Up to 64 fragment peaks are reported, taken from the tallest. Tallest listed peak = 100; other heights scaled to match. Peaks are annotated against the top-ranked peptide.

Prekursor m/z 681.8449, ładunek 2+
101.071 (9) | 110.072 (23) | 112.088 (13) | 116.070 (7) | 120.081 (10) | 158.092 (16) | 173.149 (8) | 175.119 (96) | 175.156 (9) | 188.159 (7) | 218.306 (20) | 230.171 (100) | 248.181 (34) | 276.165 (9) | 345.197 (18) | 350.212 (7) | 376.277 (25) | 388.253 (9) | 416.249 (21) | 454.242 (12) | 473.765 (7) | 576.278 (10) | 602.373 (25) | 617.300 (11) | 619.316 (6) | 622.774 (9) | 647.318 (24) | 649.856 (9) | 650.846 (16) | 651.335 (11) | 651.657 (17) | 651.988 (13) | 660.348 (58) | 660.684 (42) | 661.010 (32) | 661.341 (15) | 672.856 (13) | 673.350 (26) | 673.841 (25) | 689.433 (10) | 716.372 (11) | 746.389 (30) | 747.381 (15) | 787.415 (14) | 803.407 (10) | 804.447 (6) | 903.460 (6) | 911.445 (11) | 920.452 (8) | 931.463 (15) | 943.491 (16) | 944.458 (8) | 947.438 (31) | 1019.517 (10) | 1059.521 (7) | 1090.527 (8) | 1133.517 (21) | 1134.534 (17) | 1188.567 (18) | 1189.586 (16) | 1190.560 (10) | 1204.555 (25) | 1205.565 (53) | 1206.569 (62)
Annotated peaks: y1 +R = 175.119, y5 = 617.300, y6 +V = 716.372, y7 +A = 787.415, y8 +C(cam) = 947.438, b1 +(tmt)-W = 416.249, b2 +C(cam) = 576.278, b3 +A = 647.318, b4 +V = 746.389, b5 +G = 803.407, b6 +Q = 931.463, b7 +Q = 1059.521, b8 +E = 1188.567, y1-NH3 = 158.092, a1 = 388.253, a3 = 619.316, immonium Q = 101.071, immonium R-NH3 = 112.088, cleaved tag = 230.171
What it could be:
* (tmt)-WC(cam)AVGQQER 99%
Modified residues: a TMT 6/10/11-plex tag on the N-terminus and carbamidomethylation on C2
Chemical formula: C55[13C]4H92N17[15N]O17S
Monoisotopic mass: 1361.6713 Da
Mass error: +2.9 ppm
Explained intensity: 36%
Cleavages seen: 8 of 8
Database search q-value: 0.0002
Measured neutral mass: 1361.675 Da
Order taken from the database: none

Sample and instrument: Origin (species): Rattus norvegicus. The digesting enzyme was trypsin. Acquired on Q Exactive HF with HCD.